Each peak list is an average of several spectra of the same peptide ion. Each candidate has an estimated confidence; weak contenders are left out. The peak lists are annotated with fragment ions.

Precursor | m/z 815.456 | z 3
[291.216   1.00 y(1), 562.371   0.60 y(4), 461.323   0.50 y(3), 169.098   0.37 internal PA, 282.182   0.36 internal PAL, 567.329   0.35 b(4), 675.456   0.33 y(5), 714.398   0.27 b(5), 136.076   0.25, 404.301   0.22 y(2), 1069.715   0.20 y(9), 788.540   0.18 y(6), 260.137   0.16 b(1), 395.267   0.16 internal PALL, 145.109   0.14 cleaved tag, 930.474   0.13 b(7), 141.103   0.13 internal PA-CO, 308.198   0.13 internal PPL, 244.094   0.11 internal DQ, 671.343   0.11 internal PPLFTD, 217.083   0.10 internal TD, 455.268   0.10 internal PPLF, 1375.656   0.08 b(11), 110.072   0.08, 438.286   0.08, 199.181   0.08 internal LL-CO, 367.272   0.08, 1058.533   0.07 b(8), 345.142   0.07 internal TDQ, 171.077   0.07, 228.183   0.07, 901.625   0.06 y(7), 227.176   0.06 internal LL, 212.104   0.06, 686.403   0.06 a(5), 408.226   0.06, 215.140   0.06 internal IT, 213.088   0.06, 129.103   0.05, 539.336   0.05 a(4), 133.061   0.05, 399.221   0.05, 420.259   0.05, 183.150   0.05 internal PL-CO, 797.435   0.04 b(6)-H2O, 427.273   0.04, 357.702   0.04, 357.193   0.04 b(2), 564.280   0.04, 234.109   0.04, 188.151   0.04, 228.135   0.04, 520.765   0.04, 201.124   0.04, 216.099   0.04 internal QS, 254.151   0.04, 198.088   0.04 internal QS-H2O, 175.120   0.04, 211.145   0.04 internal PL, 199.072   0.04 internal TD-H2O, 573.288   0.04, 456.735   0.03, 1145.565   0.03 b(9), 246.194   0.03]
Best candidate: (+144.10)-DPPLFTDQSTEPALLITGIK(+144.10)
Confidence in the match: 99%
Competing matches: none
Explained intensity: 81%
Cleavages seen: 15 of 19
Order not shown by the fragments: P3-L4, T6-D7, T10-E11, P12-A13

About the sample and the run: Species: Plasmodium falciparum. Fragmentation was done with HCD.